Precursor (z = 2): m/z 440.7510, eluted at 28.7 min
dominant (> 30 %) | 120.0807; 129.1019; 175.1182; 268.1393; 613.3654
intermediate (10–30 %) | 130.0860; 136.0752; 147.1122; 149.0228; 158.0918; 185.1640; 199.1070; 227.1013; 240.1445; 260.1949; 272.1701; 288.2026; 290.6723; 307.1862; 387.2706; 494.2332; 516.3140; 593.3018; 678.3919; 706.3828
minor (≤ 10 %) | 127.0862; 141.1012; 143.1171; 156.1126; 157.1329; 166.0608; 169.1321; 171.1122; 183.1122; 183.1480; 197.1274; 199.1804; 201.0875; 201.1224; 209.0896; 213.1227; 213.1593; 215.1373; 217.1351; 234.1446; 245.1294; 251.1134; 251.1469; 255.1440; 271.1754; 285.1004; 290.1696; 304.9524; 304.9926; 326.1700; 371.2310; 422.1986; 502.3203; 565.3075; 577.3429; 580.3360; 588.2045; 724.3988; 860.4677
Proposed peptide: (-17.03)-QRPEVLR
How sure: very high, 99%
Modified residues: cyclisation to pyroglutamate on the N-terminus
Formula: C38H65N13O11
Calculated monoisotopic mass: 879.4927 Da
Precursor error: -5.9 ppm
Matched intensity: 56%
Backbone bonds with an ion: 5 of 6
Protein match: Bromodomain and WD repeat-containing protein 1 (Brwd1, Q921C3)
Measured neutral mass: 879.487 Da
Assigned peaks:
mz,ion
158.0918,y1-NH3
175.1182,y1
185.1640,VL-CO internal
199.1070,PE-CO internal
209.0896,PE-H2O internal
213.1593,VL internal
227.1013,PE internal
240.1445,a2
251.1134,b2-NH3
268.1393,b2
271.1754,y2-NH3
288.2026,y2
307.1862,y5++
326.1700,PEV internal
387.2706,y3
494.2332,b4
516.3140,y4
565.3075,a5
593.3018,b5
613.3654,y5
678.3919,a6
706.3828,b6

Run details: organism=Mus musculus. The protease here was trypsin. Mass spectrometer: Q Exactive HF. Fragmentation method: HCD.